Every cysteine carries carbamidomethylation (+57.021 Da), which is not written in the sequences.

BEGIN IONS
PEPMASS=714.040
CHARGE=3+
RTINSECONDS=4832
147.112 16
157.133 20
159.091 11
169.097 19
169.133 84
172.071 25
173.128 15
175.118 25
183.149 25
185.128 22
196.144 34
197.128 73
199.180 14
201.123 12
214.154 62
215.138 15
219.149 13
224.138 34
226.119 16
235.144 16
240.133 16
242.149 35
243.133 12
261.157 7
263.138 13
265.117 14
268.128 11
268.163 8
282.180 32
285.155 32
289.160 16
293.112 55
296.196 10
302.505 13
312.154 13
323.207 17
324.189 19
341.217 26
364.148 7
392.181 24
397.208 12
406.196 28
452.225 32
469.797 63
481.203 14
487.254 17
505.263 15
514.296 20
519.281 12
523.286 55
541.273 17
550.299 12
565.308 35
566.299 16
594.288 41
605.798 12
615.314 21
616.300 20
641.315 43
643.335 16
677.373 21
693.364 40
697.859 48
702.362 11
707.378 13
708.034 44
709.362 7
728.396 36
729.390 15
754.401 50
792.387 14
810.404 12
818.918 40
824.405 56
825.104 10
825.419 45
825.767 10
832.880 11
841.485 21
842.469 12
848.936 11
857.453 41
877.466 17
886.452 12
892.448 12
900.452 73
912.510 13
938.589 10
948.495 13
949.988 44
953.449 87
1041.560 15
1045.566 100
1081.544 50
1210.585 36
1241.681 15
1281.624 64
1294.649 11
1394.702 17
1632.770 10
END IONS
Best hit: QLVYELIAEKEMQLYNR, probability 99%
Mods: none; Residues the ladder does not order: Q1-L2
Matched peaks: 157.133 internal IA-CO | 175.118 y1 | 185.128 internal IA | 214.154 a2 | 215.138 internal EL-CO | 224.138 b2-H2O | 235.144 internal VY-CO | 242.149 b2 | 243.133 internal EL | 263.138 internal VY | 265.117 internal YE-CO | 289.160 y2 | 293.112 internal YE | 323.207 b3-H2O | 324.189 b3-NH3 | 341.217 b3 | 392.181 internal VYE | 406.196 internal YEL | 452.225 y3 | 487.254 b4-NH3 | 505.263 internal LVYE | 519.281 internal YELI | 541.273 y8 2+ | 565.308 y4 | 605.798 y9 2+ | 615.314 b5-H2O | 616.300 b5-NH3 | 641.315 y10 2+ | 693.364 y5 | 697.859 y11 2+ | 708.034 precursor-H2O 3+ | 728.396 b6-H2O | 754.401 y12 2+ | 810.404 y13-NH3 2+ | 818.918 y13 2+ | 824.405 y6 | 841.485 b7-H2O | 842.469 b7-NH3 | 900.452 y14 2+ | 912.510 b8-H2O | 949.988 y15 2+ | 953.449 y7 | 1041.560 b9-H2O | 1081.544 y8 | 1210.585 y9 | 1281.624 y10 | 1394.702 y11

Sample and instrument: Sampled organism(s): Nasonia vitripennis. The digestion used trypsin. Spectra were acquired on Q Exactive HF.